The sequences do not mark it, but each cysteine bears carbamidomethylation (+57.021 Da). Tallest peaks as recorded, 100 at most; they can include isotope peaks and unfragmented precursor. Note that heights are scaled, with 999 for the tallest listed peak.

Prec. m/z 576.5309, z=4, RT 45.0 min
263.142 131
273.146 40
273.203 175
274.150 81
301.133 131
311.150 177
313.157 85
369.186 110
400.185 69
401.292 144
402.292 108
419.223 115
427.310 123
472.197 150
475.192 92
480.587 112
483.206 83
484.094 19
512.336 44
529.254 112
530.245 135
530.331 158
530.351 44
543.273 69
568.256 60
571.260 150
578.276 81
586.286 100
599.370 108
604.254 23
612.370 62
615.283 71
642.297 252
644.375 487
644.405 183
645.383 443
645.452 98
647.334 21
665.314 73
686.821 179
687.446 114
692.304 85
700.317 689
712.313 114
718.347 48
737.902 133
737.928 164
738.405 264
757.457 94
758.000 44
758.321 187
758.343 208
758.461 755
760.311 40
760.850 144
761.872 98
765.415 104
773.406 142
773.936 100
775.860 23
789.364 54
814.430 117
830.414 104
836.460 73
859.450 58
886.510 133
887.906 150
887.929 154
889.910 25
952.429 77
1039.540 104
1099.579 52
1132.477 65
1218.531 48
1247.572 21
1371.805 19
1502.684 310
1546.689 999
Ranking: {"HYVEGGDAGNRENFINELIR": "confident"}
PTMs: none; Formula: C99H151N31O33; Calculated monoisotopic mass: 2302.1091 Da; Backbone bonds with an ion: 10 of 19; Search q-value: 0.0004; Protein match: Large ribosomal subunit protein uL30y (RPL7B, P60040); Residues the ladder does not order: H1-Y2, V3-E4, G6-D7, G9-N13, L18-R20
Fragment annotation: 301.133 = b(2), 401.292 = y(3), 529.254 = b(4), 530.331 = y(4), 568.256 = b(5)-18, 644.375 = y(5), 700.317 = b(13)^2+, 737.902 = y(12)^2+, 757.457 = y(6), 758.321 = b(7), 773.406 = y(13)^2+, 859.450 = y(15)^2+, 886.510 = y(7)-18, 887.929 = y(16)^2+, 1546.689 = b(14)

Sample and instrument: Sample from Arabidopsis thaliana. Experimental condition: material: seedlings; time: 10 days; extract: anti-GFP immunoprecipitation. Cleavage enzyme: trypsin. Run on timsTOF Pro, fragmented with CID.